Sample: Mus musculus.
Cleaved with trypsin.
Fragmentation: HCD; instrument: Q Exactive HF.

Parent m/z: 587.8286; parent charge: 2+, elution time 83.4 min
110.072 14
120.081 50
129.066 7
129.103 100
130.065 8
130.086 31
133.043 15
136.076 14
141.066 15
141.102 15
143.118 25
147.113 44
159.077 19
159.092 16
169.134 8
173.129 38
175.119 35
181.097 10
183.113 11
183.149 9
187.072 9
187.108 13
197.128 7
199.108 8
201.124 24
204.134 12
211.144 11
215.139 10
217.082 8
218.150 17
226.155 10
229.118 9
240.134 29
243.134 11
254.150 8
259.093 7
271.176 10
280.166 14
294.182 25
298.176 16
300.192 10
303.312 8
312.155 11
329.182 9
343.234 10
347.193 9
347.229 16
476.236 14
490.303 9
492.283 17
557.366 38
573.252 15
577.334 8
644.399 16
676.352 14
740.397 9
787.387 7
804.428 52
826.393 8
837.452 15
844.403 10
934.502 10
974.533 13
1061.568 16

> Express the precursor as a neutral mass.
M = (m/z − 1.00728) × 2 = 1173.643 Da.

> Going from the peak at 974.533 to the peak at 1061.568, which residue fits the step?
Observed difference: 87.035. Matching residue: serine (S). Residue mass: 87.032.

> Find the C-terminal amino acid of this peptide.
Lysine (K).

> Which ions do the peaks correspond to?
129.103 [y1-H2O+]; 130.086 [y1-NH3+]; 133.043 [immonium C(cam)]; 147.113 [y1+]; 173.129 [a2+]; 183.113 [b2-H2O+]; 201.124 [b2+]; 240.134 [b3-H2O+]; 280.166 [internal SPL-H2O]; 298.176 [internal SPL]; 347.229 [y3+]; 557.366 [y5+]; 644.399 [y6+]; 804.428 [y7+]; 974.533 [y9+]; 1061.568 [y10+]

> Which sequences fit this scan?
1) ISGIC(cam)SPLSLK 0.99

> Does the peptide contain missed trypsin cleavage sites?
No site was missed.